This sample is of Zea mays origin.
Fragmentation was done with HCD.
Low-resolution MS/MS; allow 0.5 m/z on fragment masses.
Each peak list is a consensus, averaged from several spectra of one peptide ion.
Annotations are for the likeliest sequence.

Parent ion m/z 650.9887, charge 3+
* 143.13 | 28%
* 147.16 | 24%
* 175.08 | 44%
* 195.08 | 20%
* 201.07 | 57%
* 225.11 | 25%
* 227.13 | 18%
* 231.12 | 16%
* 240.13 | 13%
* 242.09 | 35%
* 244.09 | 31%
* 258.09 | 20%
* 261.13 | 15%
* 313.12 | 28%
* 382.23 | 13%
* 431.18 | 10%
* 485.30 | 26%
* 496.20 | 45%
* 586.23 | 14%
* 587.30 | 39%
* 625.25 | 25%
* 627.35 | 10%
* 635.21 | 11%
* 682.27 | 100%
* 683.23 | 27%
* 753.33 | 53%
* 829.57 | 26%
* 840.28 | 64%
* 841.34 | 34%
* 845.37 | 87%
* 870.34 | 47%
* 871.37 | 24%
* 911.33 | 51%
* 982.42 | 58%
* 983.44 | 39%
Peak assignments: 682.27 y6, 840.28 y8, 982.42 y10, 753.33 y7, 911.33 y9, 870.34 b10, 496.20 y4, 175.08 y1, 983.44 y10 iso1, 242.09 b3, 841.34 y8 iso1, 313.12 b4, 143.13 a2, 683.23 y6 iso1, 485.30 b11^2+, 625.25 y5, 225.11 b3-NH3, 871.37 b10 iso1, 635.21 b15^2+
Suggested sequence: VAAAAASAQEVAASAGESSFR
Match confidence: secure, 99%
Mods: none
Formula: C81H131N25O31